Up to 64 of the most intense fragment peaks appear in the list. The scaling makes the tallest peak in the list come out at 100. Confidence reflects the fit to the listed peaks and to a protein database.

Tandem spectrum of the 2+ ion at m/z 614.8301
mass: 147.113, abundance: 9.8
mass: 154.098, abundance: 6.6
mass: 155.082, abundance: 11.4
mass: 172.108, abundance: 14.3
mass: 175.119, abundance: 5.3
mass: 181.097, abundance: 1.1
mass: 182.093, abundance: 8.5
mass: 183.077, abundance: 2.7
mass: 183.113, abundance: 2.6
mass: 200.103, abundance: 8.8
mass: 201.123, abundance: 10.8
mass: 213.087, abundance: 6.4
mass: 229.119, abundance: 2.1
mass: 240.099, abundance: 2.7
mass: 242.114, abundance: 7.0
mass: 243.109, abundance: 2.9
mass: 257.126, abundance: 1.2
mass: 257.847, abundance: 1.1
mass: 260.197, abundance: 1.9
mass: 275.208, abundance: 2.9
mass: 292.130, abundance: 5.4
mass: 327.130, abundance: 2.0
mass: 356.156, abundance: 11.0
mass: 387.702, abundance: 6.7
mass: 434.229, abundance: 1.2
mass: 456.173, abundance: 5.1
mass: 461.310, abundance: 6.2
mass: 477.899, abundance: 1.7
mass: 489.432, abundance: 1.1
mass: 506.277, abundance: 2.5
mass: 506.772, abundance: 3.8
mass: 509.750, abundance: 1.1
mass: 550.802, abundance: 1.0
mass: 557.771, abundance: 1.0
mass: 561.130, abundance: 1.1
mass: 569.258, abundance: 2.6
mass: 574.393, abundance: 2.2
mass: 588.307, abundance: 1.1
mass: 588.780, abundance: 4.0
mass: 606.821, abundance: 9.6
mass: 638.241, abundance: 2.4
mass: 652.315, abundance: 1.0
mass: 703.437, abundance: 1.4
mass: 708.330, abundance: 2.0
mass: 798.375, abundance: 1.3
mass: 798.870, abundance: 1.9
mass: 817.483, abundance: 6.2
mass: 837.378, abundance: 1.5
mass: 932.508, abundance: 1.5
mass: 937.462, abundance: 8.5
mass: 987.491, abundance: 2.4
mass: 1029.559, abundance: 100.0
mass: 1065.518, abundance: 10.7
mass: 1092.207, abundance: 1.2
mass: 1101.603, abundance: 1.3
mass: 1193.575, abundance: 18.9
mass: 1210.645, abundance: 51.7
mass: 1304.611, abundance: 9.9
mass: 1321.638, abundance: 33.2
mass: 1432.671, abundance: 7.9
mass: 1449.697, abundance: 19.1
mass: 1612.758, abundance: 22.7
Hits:
- QAPDNEISVKK [99%]
Modified residues: none
Precursor mass error: -0.2 ppm
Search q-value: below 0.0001
Protein: Cell growth-regulating nucleolar protein (Lyar, Q08288)
Protein positions: 330-340
Organism: Mus musculus
Precursor neutral mass: 1227.646 Da
Order not fixed by the main ion series: S8-V9
Identified fragments:
mass: 147.113, abundance: 9.8, annotation: y_1
mass: 154.098, abundance: 6.6, annotation: ?
mass: 155.082, abundance: 11.4, annotation: ?
mass: 172.108, abundance: 14.3, annotation: a_2
mass: 175.119, abundance: 5.3, annotation: ?
mass: 181.097, abundance: 1.1, annotation: ?
mass: 182.093, abundance: 8.5, annotation: b_2-H2O
mass: 183.077, abundance: 2.7, annotation: b_2-NH3
mass: 183.113, abundance: 2.6, annotation: ?
mass: 200.103, abundance: 8.8, annotation: b_2
mass: 201.123, abundance: 10.8, annotation: ?
mass: 213.087, abundance: 6.4, annotation: ?
mass: 229.119, abundance: 2.1, annotation: ?
mass: 240.099, abundance: 2.7, annotation: ?
mass: 242.114, abundance: 7.0, annotation: ?
mass: 243.109, abundance: 2.9, annotation: ?
mass: 257.126, abundance: 1.2, annotation: ?
mass: 257.847, abundance: 1.1, annotation: ?
mass: 260.197, abundance: 1.9, annotation: ?
mass: 275.208, abundance: 2.9, annotation: y_2
mass: 292.130, abundance: 5.4, annotation: ?
mass: 327.130, abundance: 2.0, annotation: int(PDN)
mass: 356.156, abundance: 11.0, annotation: ?
mass: 387.702, abundance: 6.7, annotation: ?
mass: 434.229, abundance: 1.2, annotation: ?
mass: 456.173, abundance: 5.1, annotation: int(PDNE)
mass: 461.310, abundance: 6.2, annotation: y_4
mass: 477.899, abundance: 1.7, annotation: ?
mass: 489.432, abundance: 1.1, annotation: ?
mass: 506.277, abundance: 2.5, annotation: y_9-H2O++
mass: 506.772, abundance: 3.8, annotation: y_9-NH3++
mass: 509.750, abundance: 1.1, annotation: ?
mass: 550.802, abundance: 1.0, annotation: y_10++
mass: 557.771, abundance: 1.0, annotation: ?
mass: 561.130, abundance: 1.1, annotation: ?
mass: 569.258, abundance: 2.6, annotation: int(PDNEI)
mass: 574.393, abundance: 2.2, annotation: y_5
mass: 588.307, abundance: 1.1, annotation: ?
mass: 588.780, abundance: 4.0, annotation: ?
mass: 606.821, abundance: 9.6, annotation: ?
mass: 638.241, abundance: 2.4, annotation: b_6-NH3
mass: 652.315, abundance: 1.0, annotation: ?
mass: 703.437, abundance: 1.4, annotation: y_6
mass: 708.330, abundance: 2.0, annotation: ?
mass: 798.375, abundance: 1.3, annotation: ?
mass: 798.870, abundance: 1.9, annotation: ?
mass: 817.483, abundance: 6.2, annotation: y_7
mass: 837.378, abundance: 1.5, annotation: b_8-H2O
mass: 932.508, abundance: 1.5, annotation: y_8
mass: 937.462, abundance: 8.5, annotation: ?
mass: 987.491, abundance: 2.4, annotation: ?
mass: 1029.559, abundance: 100.0, annotation: y_9
mass: 1065.518, abundance: 10.7, annotation: b_10-NH3
mass: 1092.207, abundance: 1.2, annotation: ?
mass: 1101.603, abundance: 1.3, annotation: ?
mass: 1193.575, abundance: 18.9, annotation: ?
mass: 1210.645, abundance: 51.7, annotation: ?
mass: 1304.611, abundance: 9.9, annotation: ?
mass: 1321.638, abundance: 33.2, annotation: ?
mass: 1432.671, abundance: 7.9, annotation: ?
mass: 1449.697, abundance: 19.1, annotation: ?
mass: 1612.758, abundance: 22.7, annotation: ?

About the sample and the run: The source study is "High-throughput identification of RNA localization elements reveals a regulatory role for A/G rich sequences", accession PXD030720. The sample was sourced from Mus musculus. Desthiobiotinylated in vitro transcribed RNA probes on streptavidin beads incubated with differentiated CAD or N2a cell lysate; eluates TCA-precipitated, microwave-assisted trypsin digestion; nanoAcquity UPLC with Q Exactive, HCD; MaxQuant label-free. Conditions of this sample: material: RNA pull-down eluate from differentiated neuronal cell lysate; extract: desthiobiotinylated RNA affinity purification. Proteolysis was carried out with trypsin. The peptides were measured on Q Exactive HF. Processing: isotope clusters collapsed and converted to charge 1; other peaks left as measured.